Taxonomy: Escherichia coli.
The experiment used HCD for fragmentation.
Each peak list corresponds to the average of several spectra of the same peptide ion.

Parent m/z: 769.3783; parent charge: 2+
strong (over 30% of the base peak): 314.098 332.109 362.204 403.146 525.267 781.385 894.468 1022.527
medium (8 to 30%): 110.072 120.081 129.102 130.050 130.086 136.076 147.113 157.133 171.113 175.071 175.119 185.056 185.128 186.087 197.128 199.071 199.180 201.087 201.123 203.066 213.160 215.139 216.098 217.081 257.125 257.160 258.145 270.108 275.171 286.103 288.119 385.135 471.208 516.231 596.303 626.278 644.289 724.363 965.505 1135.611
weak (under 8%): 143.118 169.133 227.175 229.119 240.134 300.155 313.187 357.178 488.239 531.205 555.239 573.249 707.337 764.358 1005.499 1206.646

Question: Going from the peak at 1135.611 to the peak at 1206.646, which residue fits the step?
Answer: Gap 71.035: alanine (A), residue mass 71.037.

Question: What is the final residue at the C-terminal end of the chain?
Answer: Lysine, symbol K.

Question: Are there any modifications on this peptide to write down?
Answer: No modifications to list.

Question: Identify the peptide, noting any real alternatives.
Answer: {"DSEALGALGQAYSQK": 0.99}

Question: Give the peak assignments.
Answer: 129.102 [y1-H2O] | 130.086 [y1-NH3] | 136.076 [imm Y] | 143.118 [int. LG-CO] | 147.113 [y1] | 157.133 [int. AL-CO] | 171.113 [int. LG] | 175.071 [a2] | 185.056 [b2-H2O] | 185.128 [int. AL] | 186.087 [int. GQ] | 199.071 [int. SE-H2O] | 201.087 [int. EA] | 203.066 [b2] | 216.098 [int. SQ] | 217.081 [int. SE] | 257.125 [int. GQA] | 257.160 [y2-H2O] | 258.145 [y2-NH3] | 270.108 [int. SEA-H2O] | 275.171 [y2] | 288.119 [int. SEA] | 313.187 [int. ALGA] | 314.098 [b3-H2O] | 332.109 [b3] | 362.204 [y3] | 385.135 [b4-H2O] | 403.146 [b4] | 488.239 [a5] | 516.231 [b5] | 525.267 [y4] | 555.239 [b6-H2O] | 573.249 [b6] | 596.303 [y5] | 626.278 [b7-H2O] | 644.289 [b7] | 707.337 [y6-NH3] | 724.363 [y6] | 764.358 [y7-NH3] | 781.385 [y7] | 894.468 [y8] | 965.505 [y9] | 1005.499 [y10-NH3] | 1022.527 [y10] | 1135.611 [y11] | 1206.646 [y12]

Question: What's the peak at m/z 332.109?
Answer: m/z 332.109, ion b3, the first 3 residues (DSE), charge 1+.